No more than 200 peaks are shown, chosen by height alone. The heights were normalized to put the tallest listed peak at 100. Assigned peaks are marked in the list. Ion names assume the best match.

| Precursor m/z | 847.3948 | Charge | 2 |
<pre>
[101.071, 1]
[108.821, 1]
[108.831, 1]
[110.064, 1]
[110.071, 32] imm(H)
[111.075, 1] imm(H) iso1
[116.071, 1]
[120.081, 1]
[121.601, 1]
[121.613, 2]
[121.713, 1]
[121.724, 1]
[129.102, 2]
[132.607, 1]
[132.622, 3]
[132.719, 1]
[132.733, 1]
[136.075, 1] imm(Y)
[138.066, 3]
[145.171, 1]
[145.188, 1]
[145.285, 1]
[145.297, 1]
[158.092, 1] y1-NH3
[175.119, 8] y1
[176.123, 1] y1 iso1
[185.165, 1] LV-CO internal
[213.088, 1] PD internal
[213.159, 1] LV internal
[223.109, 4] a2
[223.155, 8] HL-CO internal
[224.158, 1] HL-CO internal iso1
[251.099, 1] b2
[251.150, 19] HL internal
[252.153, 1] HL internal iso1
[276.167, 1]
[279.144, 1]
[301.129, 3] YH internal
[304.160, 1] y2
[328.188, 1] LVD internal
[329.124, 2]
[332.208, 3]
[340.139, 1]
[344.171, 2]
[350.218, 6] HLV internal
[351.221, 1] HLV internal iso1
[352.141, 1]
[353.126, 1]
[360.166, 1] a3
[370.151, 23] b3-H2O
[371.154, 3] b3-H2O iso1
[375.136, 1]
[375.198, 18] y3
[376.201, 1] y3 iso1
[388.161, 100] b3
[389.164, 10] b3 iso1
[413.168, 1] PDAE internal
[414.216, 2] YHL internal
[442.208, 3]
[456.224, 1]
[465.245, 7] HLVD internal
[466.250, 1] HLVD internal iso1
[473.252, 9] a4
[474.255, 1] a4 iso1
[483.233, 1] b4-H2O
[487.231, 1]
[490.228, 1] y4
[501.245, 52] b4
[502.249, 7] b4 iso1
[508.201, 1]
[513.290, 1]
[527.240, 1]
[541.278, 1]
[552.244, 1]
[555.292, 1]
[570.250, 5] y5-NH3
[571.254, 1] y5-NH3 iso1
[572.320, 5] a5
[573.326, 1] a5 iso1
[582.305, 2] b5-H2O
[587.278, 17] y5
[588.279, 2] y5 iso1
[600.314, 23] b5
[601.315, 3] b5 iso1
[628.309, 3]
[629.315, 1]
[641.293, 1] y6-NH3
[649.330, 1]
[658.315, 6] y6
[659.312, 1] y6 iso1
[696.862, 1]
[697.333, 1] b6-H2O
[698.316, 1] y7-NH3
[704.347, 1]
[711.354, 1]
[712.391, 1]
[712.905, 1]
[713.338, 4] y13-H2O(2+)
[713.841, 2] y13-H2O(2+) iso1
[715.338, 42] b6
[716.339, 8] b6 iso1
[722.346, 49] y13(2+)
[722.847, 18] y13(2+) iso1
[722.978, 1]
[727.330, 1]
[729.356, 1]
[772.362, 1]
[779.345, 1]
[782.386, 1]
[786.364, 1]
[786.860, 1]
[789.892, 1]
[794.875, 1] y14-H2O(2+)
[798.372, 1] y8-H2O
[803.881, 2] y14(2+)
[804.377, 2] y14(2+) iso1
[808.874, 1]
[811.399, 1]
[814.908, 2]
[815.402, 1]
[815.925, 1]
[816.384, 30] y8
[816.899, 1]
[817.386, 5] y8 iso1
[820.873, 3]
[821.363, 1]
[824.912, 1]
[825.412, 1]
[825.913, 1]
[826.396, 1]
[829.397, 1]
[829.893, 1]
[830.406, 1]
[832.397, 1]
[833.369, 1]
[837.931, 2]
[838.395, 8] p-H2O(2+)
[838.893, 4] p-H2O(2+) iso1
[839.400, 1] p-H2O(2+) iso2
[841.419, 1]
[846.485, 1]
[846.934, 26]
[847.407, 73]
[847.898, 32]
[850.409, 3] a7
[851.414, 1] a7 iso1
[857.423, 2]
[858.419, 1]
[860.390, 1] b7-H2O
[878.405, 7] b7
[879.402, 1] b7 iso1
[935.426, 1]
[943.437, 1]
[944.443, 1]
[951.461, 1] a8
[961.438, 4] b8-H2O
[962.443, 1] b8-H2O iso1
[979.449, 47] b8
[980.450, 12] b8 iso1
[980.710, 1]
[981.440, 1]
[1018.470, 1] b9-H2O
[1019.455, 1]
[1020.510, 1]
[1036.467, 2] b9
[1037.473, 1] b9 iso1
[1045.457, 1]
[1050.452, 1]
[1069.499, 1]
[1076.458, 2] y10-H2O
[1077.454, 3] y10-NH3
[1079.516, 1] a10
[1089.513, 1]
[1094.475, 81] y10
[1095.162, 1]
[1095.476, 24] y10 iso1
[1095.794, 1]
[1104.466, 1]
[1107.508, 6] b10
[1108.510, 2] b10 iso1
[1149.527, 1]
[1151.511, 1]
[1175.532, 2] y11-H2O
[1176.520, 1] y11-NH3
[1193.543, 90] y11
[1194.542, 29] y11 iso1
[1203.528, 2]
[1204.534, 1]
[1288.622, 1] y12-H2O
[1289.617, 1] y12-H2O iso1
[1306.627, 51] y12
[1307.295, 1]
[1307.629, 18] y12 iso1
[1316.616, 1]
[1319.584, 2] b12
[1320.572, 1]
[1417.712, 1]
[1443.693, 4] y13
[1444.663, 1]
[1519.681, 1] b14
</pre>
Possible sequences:
1) SYHLVDYTGAPDAER [99%]
PTMs: none | Formula: C74H108N20O26 | Theoretical neutral mass: 1692.7744 Da | Bonds covered: 14 of 14 | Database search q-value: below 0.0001 | Residues the ladder does not order: none

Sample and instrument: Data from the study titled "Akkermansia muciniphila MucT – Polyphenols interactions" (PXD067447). The sample originates from Akkermansia muciniphila ATCC BAA-835. The study examines how the gut bacterium Akkermansia muciniphila MucT adapts at the proteome level to dietary proanthocyanidins, with attention to iron acquisition and xenosiderophore uptake. Cultures were grown in basal medium with cranberry PACs, grape skin PACs, urolithin A or a vehicle control, in triplicate, and harvested after 12 and 21 hours. Recorded for this sample: strain: MucT (ATCC BAA-835); material: cells; medium: basal medium; treatment: vehicle control; time: 12 h. The digestion used trypsin. Spectra were acquired by HCD fragmentation; the instrument was Orbitrap Exploris 480.